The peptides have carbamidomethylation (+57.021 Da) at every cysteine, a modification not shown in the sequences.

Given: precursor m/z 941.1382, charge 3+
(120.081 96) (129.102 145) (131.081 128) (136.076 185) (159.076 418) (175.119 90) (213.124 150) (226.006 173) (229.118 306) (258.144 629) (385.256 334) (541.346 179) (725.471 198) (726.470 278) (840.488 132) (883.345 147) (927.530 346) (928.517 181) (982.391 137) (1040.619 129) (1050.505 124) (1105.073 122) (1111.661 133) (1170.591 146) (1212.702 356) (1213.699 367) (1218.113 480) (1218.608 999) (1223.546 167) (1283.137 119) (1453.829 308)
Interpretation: SAVEPMGEESDHVQITALSDALGVPIR
How sure: near certain, 99%
Chemical formula: C120H197N33O43S
Explained intensity: 72%
Bonds covered: 13 of 26
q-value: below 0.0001
Protein match: Ubiquitin thioesterase (LOC101267016, A0A3Q7G380)
Protein positions: 218-244
Taxon: Solanum lycopersicum
Precursor neutral mass: 2820.393 Da
Order not fixed by the main ion series: S1-A2, P5-V13, Q14-I15, A21-L22, G23-V24, P25-I26
Fragment ions:
175.119: y1
385.256: y3
541.346: y5
725.471: y7
840.488: y8
927.530: y9
1040.619: y10
1111.661: y11
1212.702: y12
1453.829: y14
1218.113: y23²⁺
159.076: b2
258.144: b3
131.081: a2
229.118: VE internal
1213.699: y12 M+1
1218.608: y23²⁺ M+1

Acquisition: The sample originates from Solanum lycopersicum. Peptides were produced with trypsin as the protease. Measurements were performed with Q Exactive as the instrument.